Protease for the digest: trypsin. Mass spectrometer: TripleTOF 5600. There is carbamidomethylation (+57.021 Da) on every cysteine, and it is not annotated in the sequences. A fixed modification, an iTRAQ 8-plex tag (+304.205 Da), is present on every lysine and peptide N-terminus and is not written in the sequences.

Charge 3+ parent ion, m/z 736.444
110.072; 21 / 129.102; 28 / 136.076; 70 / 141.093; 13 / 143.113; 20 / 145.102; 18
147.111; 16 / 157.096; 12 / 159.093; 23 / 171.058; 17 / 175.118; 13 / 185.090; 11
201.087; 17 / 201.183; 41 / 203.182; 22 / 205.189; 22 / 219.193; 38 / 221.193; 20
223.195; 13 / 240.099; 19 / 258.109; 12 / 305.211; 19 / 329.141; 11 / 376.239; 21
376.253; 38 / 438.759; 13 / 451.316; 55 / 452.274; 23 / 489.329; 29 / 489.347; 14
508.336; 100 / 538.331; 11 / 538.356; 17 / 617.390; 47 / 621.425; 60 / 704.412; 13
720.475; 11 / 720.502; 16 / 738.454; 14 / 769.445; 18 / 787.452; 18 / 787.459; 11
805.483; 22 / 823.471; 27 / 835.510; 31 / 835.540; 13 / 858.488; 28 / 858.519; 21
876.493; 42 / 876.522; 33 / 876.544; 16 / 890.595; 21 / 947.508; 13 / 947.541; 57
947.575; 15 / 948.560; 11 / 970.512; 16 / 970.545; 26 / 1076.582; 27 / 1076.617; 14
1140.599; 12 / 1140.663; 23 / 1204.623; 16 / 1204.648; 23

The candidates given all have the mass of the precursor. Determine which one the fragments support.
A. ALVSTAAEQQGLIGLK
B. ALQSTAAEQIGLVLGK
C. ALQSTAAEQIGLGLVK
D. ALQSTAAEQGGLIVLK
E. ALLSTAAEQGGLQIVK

B, peptide ALQSTAAEQIGLVLGK. Matched b and y ions by option: 4 for A, 14 for B, 12 for C, 10 for D and 3 for E.

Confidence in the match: very strong, 99%
Ion assignments: 508.336: y2, 621.425: y3, 947.541: b7, 451.316: y1, 617.390: b3, 376.253: b1, 876.522: b6, 489.329: b2, 858.488: b6-H2O, 1076.582: b8, 1204.648: b9, 805.483: b5, 890.595: y6, 305.211: cleaved tag, 720.502: y4, 704.412: b4, 787.459: b5-H2O